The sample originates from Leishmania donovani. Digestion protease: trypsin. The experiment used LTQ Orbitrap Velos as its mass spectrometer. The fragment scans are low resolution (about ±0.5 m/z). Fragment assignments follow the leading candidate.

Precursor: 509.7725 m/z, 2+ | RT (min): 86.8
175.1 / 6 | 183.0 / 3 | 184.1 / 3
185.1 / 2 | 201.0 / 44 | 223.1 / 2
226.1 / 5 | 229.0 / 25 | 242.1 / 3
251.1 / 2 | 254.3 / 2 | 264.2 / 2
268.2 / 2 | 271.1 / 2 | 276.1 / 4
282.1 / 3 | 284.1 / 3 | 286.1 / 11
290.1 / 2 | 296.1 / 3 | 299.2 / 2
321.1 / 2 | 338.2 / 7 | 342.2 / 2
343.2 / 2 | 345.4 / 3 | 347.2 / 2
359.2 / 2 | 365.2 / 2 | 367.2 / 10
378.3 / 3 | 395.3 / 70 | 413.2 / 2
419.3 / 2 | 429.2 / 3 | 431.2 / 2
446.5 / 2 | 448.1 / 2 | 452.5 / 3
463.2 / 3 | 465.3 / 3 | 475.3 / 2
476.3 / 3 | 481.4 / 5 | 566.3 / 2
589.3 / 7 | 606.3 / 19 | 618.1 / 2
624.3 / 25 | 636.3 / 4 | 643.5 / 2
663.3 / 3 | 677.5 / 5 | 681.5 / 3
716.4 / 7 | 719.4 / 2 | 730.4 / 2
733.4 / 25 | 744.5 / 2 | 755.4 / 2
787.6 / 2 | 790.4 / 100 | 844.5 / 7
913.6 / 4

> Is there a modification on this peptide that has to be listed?
None to report.

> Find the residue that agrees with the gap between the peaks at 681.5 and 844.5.
For a gap of 163.0, the match is tyrosine (Y), with residue mass 163.1.

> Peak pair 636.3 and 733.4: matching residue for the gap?
The residue mass of proline (P) is 97.1, which matches the gap of 97.1.

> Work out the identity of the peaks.
175.1 = y1 | 338.2 = y2 | 395.3 = y3 | 636.3 = y5 | 733.4 = y6 | 367.2 = y6^2+ | 790.4 = y7 | 229.0 = b2 | 286.1 = b3 | 624.3 = b6 | 681.5 = b7 | 844.5 = b8 | 378.3 = y3-NH3 | 716.4 = y6-NH3 | 268.2 = b3-H2O | 365.2 = b4-H2O | 606.3 = b6-H2O | 663.3 = b7-H2O | 201.0 = a2

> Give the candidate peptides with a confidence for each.
DLGPQIGYR (near certain)

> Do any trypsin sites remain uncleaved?
No missed sites.